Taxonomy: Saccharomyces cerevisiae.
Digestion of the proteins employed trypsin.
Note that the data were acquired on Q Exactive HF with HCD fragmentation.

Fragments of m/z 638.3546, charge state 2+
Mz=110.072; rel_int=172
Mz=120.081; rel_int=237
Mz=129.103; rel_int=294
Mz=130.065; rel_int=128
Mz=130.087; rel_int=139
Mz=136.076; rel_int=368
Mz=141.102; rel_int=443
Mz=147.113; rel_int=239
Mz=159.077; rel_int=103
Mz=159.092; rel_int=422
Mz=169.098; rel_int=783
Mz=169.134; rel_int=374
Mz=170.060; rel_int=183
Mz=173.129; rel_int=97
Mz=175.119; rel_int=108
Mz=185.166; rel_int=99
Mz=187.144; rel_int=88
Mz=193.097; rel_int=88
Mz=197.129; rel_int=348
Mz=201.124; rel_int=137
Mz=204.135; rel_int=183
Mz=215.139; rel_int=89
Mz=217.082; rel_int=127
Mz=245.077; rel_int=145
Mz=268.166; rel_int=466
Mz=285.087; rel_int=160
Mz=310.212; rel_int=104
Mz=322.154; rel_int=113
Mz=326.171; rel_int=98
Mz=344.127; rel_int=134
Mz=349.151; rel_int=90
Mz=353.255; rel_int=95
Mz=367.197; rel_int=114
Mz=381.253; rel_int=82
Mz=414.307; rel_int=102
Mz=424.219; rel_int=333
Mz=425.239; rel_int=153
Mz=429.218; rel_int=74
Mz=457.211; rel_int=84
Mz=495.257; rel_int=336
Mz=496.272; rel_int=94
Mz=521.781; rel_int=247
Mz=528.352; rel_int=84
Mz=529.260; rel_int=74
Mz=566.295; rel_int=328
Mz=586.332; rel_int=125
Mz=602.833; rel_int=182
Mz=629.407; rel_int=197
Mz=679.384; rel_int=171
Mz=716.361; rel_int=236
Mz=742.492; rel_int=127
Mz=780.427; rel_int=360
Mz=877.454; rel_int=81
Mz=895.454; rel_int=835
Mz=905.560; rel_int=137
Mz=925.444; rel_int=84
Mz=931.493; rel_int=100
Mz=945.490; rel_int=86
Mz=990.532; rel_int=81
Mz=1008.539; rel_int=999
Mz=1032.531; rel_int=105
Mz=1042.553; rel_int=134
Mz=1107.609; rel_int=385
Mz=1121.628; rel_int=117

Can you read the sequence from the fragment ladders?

The precursor is at m/z 638.3546, its charge is 2+, and its neutral mass is 1274.695 Da.

y series, C-terminal residue first, counted from water plus a proton (19.018):
y1 147.113: +128.095 = K
y2 204.135: +57.022 = G
y3 367.197: +163.062 = Y
y4 424.219: +57.022 = G
y5 495.257: +71.038 = A
y6 566.295: +71.038 = A
y7 679.384: +113.089 = L/I
y8 780.427: +101.043 = T
y9 895.454: +115.027 = D
y10 1008.539: +113.085 = L/I
y11 1107.609: +99.070 = V
Remainder from the last y ion to MH+: 168.09 = a gap (could be A + P, in either order)

b ladder, starting at 1.007 for a proton, read from the N-terminus:
b2 169.098: +168.091 = a gap (could be A + P, in either order)
b3 268.166: +99.068 = V
b4 381.253: +113.087 = L/I

So far the sequence reads {168.091}VLDTLAAGYGK, with masses in place of the unread parts. Mass does not tell L from I, so L stands for either.

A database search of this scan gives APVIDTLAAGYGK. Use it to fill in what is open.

- AP: calculated 168.090, observed 168.091
Peptide mass: 1274.687 Da (calculated).

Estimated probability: 0.90
Fragment matches: 129.103 -> y1-H2O | 130.087 -> y1-NH3 | 136.076 -> imm. Y | 141.102 -> a2 | 147.113 -> y1 | 169.098 -> b2 | 169.134 -> int. PV-CO | 187.144 -> int. TL-CO | 197.129 -> int. PV | 204.135 -> y2 | 215.139 -> int. TL | 217.082 -> int. DT | 268.166 -> b3 | 310.212 -> int. PVI | 349.151 -> int. AGYG | 353.255 -> a4 | 367.197 -> y3 | 381.253 -> b4 | 424.219 -> y4 | 425.239 -> int. PVID | 495.257 -> y5 | 566.295 -> y6 | 602.833 -> y12²⁺ | 679.384 -> y7 | 780.427 -> y8 | 895.454 -> y9 | 990.532 -> y10-H2O | 1008.539 -> y10 | 1107.609 -> y11